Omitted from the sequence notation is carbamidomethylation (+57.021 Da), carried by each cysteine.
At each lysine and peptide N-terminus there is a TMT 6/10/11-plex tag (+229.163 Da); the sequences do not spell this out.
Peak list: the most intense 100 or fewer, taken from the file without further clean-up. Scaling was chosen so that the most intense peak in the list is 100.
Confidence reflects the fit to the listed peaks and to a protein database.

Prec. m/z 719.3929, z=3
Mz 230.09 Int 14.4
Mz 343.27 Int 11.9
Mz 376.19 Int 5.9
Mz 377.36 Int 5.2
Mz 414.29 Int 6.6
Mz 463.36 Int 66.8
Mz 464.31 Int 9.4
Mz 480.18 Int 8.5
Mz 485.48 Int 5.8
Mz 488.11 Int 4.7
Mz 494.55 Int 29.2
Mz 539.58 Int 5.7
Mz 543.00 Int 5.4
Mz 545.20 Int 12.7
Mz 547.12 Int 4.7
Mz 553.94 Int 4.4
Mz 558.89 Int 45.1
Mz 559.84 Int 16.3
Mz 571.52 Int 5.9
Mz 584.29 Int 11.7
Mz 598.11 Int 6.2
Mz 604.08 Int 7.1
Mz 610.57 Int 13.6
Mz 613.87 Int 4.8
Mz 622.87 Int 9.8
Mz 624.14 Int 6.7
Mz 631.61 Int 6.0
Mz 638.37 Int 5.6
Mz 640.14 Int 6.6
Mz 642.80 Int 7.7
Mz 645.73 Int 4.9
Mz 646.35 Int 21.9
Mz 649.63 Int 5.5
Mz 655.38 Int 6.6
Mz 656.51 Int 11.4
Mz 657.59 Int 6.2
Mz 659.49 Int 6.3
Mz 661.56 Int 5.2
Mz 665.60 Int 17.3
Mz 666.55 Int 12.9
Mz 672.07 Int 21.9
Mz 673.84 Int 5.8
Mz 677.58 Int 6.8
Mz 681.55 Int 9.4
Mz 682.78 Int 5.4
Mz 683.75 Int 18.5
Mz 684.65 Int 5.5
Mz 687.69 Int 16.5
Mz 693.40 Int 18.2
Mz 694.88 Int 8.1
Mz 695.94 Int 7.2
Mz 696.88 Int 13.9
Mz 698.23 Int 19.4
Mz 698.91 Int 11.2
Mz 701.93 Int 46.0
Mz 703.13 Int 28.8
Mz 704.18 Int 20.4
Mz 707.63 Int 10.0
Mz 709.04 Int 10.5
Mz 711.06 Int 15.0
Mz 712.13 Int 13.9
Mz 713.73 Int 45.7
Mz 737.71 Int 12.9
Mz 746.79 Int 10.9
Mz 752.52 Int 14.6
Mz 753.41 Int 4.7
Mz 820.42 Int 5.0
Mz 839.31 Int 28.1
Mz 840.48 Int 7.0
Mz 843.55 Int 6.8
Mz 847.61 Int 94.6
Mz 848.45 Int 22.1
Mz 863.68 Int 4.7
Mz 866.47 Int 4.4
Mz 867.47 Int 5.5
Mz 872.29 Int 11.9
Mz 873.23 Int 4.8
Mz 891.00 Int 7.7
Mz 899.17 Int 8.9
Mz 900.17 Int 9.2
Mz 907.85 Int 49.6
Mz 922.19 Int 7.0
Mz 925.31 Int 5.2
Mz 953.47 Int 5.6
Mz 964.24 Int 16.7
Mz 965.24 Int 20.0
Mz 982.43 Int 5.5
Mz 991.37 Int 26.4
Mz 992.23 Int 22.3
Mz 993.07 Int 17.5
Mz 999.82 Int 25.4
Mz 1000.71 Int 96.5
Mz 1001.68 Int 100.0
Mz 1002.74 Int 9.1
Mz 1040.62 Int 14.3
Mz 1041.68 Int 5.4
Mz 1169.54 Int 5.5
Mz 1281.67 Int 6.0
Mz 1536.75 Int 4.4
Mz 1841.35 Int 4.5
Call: LASKEESSNSSDSK
Probability: 99%
Other contenders: none in contention
Mods: only the fixed ones
Bonds covered: 10 of 13
Protein's organism: Homo sapiens
Precursor neutral mass: 2155.157 Da
Peak annotations:
  343.27 b1
  376.19 y1
  414.29 b2
  463.36 y2
  464.31 y2 13C
  494.55 b5 2+
  558.89 b6 2+
  646.35 b8 2+
  665.60 y4
  713.73 prec-H2O 3+
  746.79 b10 2+
  752.52 y5
  753.41 y5 13C
  847.61 b12 2+
  866.47 y6
  872.29 y12 2+
  891.00 b13 2+
  907.85 y13 2+
  953.47 y7
  1040.62 y8
  1041.68 y8 13C
  1169.54 y9

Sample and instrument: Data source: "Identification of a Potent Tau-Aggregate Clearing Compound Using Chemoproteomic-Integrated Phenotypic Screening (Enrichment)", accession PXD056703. The sample derives from Homo sapiens. Experimental condition: strain: SH-SY5Y; material: cell lysate; extract: streptavidin enrichment of probe-labelled proteins. The proteins had been digested by trypsin. Instrument: Orbitrap Fusion Lumos; fragmentation: CID. Fragments were measured at unit resolution, so match them within 0.5 m/z.